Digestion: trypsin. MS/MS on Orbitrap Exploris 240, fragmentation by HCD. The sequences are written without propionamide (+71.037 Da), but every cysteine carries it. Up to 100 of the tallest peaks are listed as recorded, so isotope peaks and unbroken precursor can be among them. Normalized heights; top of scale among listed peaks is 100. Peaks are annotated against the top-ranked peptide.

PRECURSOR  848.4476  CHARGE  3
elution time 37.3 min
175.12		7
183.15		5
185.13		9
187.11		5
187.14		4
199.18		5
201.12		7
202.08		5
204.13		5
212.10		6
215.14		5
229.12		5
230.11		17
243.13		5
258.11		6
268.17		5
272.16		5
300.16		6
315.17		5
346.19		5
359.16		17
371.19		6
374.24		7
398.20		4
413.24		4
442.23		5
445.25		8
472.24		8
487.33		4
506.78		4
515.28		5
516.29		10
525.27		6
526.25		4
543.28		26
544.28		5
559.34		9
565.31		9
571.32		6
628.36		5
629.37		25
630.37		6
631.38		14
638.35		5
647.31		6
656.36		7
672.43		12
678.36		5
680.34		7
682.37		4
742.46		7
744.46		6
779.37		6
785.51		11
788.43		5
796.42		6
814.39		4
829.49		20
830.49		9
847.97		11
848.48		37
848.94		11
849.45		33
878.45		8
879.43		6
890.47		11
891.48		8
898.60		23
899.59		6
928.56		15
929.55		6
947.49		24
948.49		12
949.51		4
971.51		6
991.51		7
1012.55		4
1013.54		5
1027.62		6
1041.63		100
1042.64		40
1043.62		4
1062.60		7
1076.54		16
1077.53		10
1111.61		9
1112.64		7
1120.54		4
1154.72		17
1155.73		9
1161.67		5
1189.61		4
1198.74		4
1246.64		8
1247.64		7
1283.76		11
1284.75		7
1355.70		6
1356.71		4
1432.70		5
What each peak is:
y1	175.12
y5	565.31
y6	680.34
y8	890.47
y9	947.49
y10	1076.54
y11	1189.61
y12	1246.64
b9	1012.55
b9^2	506.78
b10	1111.61
y16-17^2	879.43
y8+i	891.48
y9+i	948.49
b9+i	1013.54
y12+i	1247.64
Proposed sequence: PGYPKLIQDVWGIEGPIDAAFTR, confident
Formula: C119H179N29O33
Matched intensity: 15%
Cleavages seen: 10 of 22
From protein: Vitronectin (Vtn, P29788)
Residues whose order the peaks leave open: P1-D9, P16-I17, A19-T22